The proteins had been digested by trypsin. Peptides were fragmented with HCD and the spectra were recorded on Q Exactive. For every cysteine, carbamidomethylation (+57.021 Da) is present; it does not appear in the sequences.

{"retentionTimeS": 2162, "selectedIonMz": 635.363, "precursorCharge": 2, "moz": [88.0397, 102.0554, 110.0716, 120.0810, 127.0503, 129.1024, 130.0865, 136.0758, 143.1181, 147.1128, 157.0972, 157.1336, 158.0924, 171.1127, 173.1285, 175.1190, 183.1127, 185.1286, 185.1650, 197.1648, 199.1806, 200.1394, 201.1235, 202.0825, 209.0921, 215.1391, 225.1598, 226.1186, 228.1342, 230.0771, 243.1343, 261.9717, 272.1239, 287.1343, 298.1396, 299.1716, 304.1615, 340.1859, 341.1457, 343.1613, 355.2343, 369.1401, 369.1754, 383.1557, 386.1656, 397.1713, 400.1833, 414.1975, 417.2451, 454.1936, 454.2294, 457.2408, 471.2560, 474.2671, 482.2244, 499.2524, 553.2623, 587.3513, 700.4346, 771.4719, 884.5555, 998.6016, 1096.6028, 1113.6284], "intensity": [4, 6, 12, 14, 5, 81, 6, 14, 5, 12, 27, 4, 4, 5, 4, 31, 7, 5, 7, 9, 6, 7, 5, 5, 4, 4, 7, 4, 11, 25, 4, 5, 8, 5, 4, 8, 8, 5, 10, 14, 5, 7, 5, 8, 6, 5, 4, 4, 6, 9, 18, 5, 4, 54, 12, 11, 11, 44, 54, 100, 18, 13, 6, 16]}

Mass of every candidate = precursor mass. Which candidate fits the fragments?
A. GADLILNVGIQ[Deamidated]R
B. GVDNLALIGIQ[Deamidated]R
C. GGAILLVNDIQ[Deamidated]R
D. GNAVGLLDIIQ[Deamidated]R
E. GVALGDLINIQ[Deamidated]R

GVDNLALIGIQ[Deamidated]R, candidate B.

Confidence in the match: very strong
Annotation: 771.4719 = y7; 129.1024 = a2; 700.4346 = y6; 474.2671 = y4; 587.3513 = y5; 175.1190 = y1; 157.0972 = b2; 230.0771 = internal-DN; 884.5555 = y8; 1113.6284 = y10; 343.1613 = internal-DNL; 998.6016 = y9; 482.2244 = b5-NH3; 228.1342 = internal-NL; 553.2623 = b6-NH3; 499.2524 = b5; 304.1615 = y2; 272.1239 = b3; 299.1716 = internal-NLA; 369.1401 = b4-NH3; 200.1394 = internal-NL-CO; 386.1656 = b4; 1096.6028 = y10-NH3; 417.2451 = y3; 355.2343 = internal-ALIG; 185.1286 = internal-LA; 171.1127 = internal-IG; 202.0825 = internal-DN-CO; 457.2408 = y4-NH3; 143.1181 = internal-IG-CO; 287.1343 = y2-NH3; 243.1343 = internal-IQ[Deamidated]; 157.1336 = internal-LA-CO; 215.1391 = internal-IQ[Deamidated]-CO; 88.0397 = D immonium; 414.1975 = internal-DNLA; 471.2560 = a5; 158.0924 = y1-NH3